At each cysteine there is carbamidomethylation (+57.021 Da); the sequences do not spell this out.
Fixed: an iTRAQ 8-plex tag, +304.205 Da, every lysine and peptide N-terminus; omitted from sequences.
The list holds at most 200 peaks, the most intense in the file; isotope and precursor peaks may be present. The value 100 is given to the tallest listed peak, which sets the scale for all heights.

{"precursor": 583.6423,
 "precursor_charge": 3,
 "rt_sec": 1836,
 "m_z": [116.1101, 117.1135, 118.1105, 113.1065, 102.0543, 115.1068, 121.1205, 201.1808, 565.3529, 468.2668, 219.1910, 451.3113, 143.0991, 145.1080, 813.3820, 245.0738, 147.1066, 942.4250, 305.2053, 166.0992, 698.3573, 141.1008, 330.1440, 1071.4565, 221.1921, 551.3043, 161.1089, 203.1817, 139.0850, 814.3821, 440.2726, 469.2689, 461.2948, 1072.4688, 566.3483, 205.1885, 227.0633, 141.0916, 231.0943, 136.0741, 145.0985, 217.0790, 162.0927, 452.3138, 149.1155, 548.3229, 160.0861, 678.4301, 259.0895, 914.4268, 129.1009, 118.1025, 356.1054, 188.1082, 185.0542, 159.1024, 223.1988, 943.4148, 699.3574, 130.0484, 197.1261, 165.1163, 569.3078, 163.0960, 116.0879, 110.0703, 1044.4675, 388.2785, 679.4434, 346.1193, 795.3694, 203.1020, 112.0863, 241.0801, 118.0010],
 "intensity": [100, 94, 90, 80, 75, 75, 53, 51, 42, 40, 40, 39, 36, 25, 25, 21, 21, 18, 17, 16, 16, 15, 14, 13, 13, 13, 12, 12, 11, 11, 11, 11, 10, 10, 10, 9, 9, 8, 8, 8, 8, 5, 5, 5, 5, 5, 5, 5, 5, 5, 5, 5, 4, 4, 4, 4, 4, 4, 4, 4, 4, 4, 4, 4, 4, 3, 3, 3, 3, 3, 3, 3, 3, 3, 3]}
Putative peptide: YTEDEELNK (confident, 99%)
Chemical formula: C62[13C]14H121N17[15N]2O27
Calculated mass: 1747.9090 Da
Error: -2.2 ppm
Share of listed intensity explained: 65%
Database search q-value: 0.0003
From protein: Heat shock protein 83 (Hsp83, P02828)
Location: 269-277
Order not fixed by the main ion series: T2-E3
Peak annotations: 451.3113 is y1; 565.3529 is y2; 678.4301 is y3; 468.2668 is b1; 698.3573 is b3; 813.3820 is b4; 942.4250 is b5; 1071.4565 is b6; 548.3229 is y2-NH3; 551.3043 is b2-H2O; 795.3694 is b4-H2O; 440.2726 is a1; 914.4268 is a5; 346.1193 is int. TED; 102.0543 is E immonium; 136.0741 is Y immonium; 113.1065 is reporter ion; 115.1068 is reporter ion; 116.1101 is reporter ion; 117.1135 is reporter ion; 118.1025 is reporter ion; 118.1105 is reporter ion; 121.1205 is reporter ion; 452.3138 is y1 13C; 469.2689 is b1 13C; 699.3574 is b3 13C; 814.3821 is b4 13C; 1072.4688 is b6 13C

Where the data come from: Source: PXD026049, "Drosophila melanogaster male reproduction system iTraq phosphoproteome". The sample originates from Drosophila melanogaster. The study asks how Wolbachia (wMel) infection changes the phosphoproteome of the male reproductive system of Drosophila melanogaster, in relation to spermatogenesis. Male reproductive systems from Wolbachia-infected flies and uninfected (Wolbachia-free) flies were compared in three biological replicates each using iTRAQ labelling and phosphopeptide enrichment. The sample: material: male reproductive system (testis, accessory gland, ejaculatory duct, ejaculatory bulb); extract: TiO2 phosphopeptide enrichment; mixed conditions: Wolbachia wMel-infected and uninfected males, 3 replicates each. The protease used was trypsin. How were the spectra acquired? On Q Exactive HF, using HCD.